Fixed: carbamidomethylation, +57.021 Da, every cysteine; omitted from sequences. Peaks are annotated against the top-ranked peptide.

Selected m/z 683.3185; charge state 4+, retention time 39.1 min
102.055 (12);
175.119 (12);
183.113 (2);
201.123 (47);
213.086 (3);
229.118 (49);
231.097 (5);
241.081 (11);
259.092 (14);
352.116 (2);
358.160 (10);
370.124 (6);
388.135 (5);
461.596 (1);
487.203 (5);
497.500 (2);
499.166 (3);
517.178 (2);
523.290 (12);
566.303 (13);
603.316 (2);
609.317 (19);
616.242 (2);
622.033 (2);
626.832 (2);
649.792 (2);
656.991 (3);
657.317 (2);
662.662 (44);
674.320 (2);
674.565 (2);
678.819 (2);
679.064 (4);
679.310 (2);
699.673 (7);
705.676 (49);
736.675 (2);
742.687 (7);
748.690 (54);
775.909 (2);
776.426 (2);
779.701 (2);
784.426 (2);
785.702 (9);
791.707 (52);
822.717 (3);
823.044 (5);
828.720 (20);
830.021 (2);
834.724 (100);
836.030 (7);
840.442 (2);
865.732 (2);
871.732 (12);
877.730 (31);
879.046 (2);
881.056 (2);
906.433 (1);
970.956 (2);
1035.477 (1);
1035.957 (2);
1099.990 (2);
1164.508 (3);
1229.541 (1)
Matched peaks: 102.06 (imm. E), 175.12 (y1), 201.12 (a2), 229.12 (b2), 231.10 (int. EE-CO), 241.08 (int. EE-H2O), 259.09 (int. EE), 358.16 (b3), 370.12 (int. EEE-H2O), 388.14 (int. EEE), 461.60 (y11+++), 487.20 (b4), 517.18 (int. EEEE), 523.29 (y13+++), 566.30 (y14+++), 609.32 (y15+++), 616.24 (b5), 626.83 (y10-NH3++), 662.66 (y16+++), 678.82 (p-H2O++++), 679.06 (p-NH3++++), 679.31 (p-NH3++++ 13C), 705.68 (y17+++), 748.69 (y18+++), 784.43 (y13++), 791.71 (y19+++), 834.72 (y20+++), 840.44 (y14-NH3++), 877.73 (y21+++)
Proposed peptides:
  VEEEEECEEGQIPRPRPQHPER - 0.99
Modifications: only the fixed ones
Calculated monoisotopic mass: 2729.2464 Da
Share of listed intensity explained: 82%
Order taken from the database: G10-Q11, I12-E21

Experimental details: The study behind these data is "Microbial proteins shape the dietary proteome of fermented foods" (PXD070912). Sample conditions: material: tempeh; extract: SDS lysate, S-Trap tryptic peptides. Peptides were produced with trypsin as the protease. Setup: Orbitrap Exploris 480, HCD.